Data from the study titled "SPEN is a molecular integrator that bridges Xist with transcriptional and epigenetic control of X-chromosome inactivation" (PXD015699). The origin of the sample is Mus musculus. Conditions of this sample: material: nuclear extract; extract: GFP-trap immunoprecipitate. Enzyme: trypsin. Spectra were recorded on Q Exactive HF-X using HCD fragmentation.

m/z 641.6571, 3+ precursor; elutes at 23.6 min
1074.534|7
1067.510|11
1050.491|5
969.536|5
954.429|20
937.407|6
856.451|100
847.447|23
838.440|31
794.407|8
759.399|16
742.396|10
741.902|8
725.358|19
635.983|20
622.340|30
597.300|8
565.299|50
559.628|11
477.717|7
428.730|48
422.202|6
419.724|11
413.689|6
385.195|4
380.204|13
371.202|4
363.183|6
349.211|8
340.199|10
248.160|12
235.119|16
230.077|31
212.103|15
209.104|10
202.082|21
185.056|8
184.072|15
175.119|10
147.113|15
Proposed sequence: NDPNKQEQIPHSSVTTK (confidence 0.99)
Elemental formula: C80H131N25O30; Intensity explained: 86%; Precursor neutral mass: 1921.949 Da; Order not fixed by the main ion series: N1-D2, P3-N4, K5-E7, S12-V14
Interpreted peaks:
1074.534|7 [unknown]
1067.510|11 [b9]
1050.491|5 [b9-NH3]
969.536|5 [y9]
954.429|20 [b8]
937.407|6 [b8-NH3]
856.451|100 [y8]
847.447|23 [y15 2+]
838.440|31 [y8-H2O]
794.407|8 [unknown]
759.399|16 [y7]
742.396|10 [unknown]
741.902|8 [y13 2+]
725.358|19 [int. PNKQEQ]
635.983|20 [prec-NH3 3+]
622.340|30 [y6]
597.300|8 [int. PNKQE]
565.299|50 [y15 3+]
559.628|11 [unknown]
477.717|7 [b8 2+]
428.730|48 [y8 2+]
422.202|6 [unknown]
419.724|11 [y8-H2O 2+]
413.689|6 [b7 2+]
385.195|4 [unknown]
380.204|13 [y7 2+]
371.202|4 [y7-H2O 2+]
363.183|6 [unknown]
349.211|8 [y3]
340.199|10 [int. PNK]
248.160|12 [y2]
235.119|16 [int. PH]
230.077|31 [b2]
212.103|15 [int. PN]
209.104|10 [unknown]
202.082|21 [a2]
185.056|8 [unknown]
184.072|15 [unknown]
175.119|10 [unknown]
147.113|15 [y1]